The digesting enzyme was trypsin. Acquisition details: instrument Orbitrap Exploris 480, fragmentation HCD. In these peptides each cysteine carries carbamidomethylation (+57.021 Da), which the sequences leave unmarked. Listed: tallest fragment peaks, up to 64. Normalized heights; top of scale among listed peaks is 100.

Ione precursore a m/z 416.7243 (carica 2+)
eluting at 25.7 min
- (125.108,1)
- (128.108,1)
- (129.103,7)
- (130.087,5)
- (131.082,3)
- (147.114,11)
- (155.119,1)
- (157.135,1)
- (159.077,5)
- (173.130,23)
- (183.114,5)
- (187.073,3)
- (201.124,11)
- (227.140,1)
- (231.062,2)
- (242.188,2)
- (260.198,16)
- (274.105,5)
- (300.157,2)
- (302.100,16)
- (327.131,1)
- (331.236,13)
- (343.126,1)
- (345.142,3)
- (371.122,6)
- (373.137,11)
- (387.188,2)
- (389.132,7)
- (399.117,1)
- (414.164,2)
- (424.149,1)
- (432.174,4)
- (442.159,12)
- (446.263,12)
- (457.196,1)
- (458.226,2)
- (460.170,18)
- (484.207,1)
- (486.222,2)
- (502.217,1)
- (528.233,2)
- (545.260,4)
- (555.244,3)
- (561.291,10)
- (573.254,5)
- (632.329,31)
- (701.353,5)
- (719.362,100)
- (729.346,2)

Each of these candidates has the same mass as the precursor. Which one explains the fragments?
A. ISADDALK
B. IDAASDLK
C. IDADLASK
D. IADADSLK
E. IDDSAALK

ISADDALK, choice A. Ion matches (b and y): 11 for A, 6 for B, 3 for C, 6 for D and 6 for E.

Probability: 0.99
Peak assignments: y1 (147.11); y2 (260.20); y3 (331.24); y4 (446.26); y5 (561.29); y6 (632.33); y7 (719.36); b2 (201.12); b4 (387.19); b5 (502.22); b6 (573.25); y1-H2O (129.10); y1-NH3 (130.09); y2-H2O (242.19); y7-H2O (701.35); b2-H2O (183.11); b5-H2O (484.21); b6-H2O (555.24); a2 (173.13); a6 (545.26); int. SA-CO (131.08); int. SA (159.08); int. AD (187.07); int. DD (231.06); int. SAD (274.11); int. DAL (300.16); int. ADD (302.10); int. ADDA (373.14); int. SADD (389.13)